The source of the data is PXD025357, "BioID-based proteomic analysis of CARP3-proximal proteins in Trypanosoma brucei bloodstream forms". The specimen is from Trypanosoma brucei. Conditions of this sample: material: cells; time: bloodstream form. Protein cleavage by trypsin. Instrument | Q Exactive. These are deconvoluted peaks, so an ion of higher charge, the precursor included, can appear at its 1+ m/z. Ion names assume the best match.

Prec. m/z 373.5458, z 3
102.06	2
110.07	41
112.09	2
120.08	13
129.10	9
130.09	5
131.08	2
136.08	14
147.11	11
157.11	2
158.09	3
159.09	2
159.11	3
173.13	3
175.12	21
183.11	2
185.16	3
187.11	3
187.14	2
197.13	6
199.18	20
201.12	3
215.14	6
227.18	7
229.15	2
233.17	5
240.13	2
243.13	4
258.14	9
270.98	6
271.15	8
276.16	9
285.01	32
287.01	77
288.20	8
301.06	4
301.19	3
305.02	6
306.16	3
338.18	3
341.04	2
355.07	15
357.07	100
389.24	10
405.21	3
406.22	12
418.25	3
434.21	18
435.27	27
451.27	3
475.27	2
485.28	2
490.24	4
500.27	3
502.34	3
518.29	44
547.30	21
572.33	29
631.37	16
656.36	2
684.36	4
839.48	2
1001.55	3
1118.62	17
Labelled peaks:
* 175.12 = y1
* 288.20 = y2
* 435.27 = y3
* 572.33 = y4
* 271.15 = b2
* 434.21 = b3
* 547.30 = b4
* 684.36 = b5
* 157.11 = y1-H2O
* 158.09 = y1-NH3
* 418.25 = y3-NH3
* 406.22 = a3
* 656.36 = a5
* 1118.62 = precursor
* 110.07 = imm. H
* 112.09 = imm. R-NH3
* 120.08 = imm. F
* 136.08 = imm. Y
Best candidate: RNYLHFIR - 99%
Modified residues: none
Chemical formula: C52H79N17O11
Precursor error: +1.0 ppm
Cleavages seen: 6 of 7
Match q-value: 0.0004